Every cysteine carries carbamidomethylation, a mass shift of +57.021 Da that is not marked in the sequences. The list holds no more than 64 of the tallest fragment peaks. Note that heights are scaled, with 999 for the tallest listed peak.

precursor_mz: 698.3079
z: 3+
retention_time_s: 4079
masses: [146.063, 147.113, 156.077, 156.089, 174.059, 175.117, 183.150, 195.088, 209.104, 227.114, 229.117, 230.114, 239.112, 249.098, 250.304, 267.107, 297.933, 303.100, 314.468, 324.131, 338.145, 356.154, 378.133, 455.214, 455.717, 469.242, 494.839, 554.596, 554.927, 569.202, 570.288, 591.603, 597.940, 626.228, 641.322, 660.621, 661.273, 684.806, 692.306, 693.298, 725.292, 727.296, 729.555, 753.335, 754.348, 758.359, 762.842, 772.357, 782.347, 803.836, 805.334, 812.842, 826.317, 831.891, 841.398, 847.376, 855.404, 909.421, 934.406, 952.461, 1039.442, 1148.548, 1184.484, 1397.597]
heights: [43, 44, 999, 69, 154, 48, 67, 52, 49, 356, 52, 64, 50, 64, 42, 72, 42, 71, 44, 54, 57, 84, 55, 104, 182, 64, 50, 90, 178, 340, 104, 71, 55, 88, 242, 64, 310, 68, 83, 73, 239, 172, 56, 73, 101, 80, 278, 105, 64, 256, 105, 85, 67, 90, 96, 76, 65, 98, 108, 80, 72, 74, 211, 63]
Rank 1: [Acetyl]-MEEHGVTQTEHMATIEAH
Estimated confidence: 0.99
Not ruled out: nothing close
Monoisotopic mass: 2091.8990 Da; Mass error: +1.4 ppm; Explained intensity: 66%; Cleavages seen: 14 of 17; Measured neutral mass: 2091.902 Da; Stretches of unproven order: T7-E10
Annotation: 146.063 is a1, 156.077 is y1, 174.059 is b1, 195.088 is internal HG, 209.104 is y2-H2O, 227.114 is y2, 230.114 is internal TQ, 239.112 is internal EH-CO, 249.098 is internal EH-H2O, 267.107 is internal EH, 303.100 is b2, 324.131 is internal EHG, 338.145 is y3-H2O, 356.154 is y3, 455.214 is y8++, 469.242 is y4, 554.596 is y15+++, 554.927 is y15+++ isotope, 569.202 is b4, 570.288 is y5, 626.228 is b5, 641.322 is y6, 661.273 is b11++, 684.806 is y12++, 692.306 is prec-H2O+++, 725.292 is b6, 754.348 is y7-H2O, 772.357 is y7, 803.836 is b14-H2O++, 812.842 is b14++, 909.421 is y8, 1184.484 is b10

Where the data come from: Sampled organism(s): Homo sapiens. Nuclear extracts pulled down with allele-specific DNA baits, dimethyl labelled or label-free, digested; nanoLC-MS/MS on Q Exactive. Nuclear proteome by FASP and strong anion exchange fractionation, 4 h gradient. Recorded for this sample: strain: LoVo. Method used for fragmentation: HCD.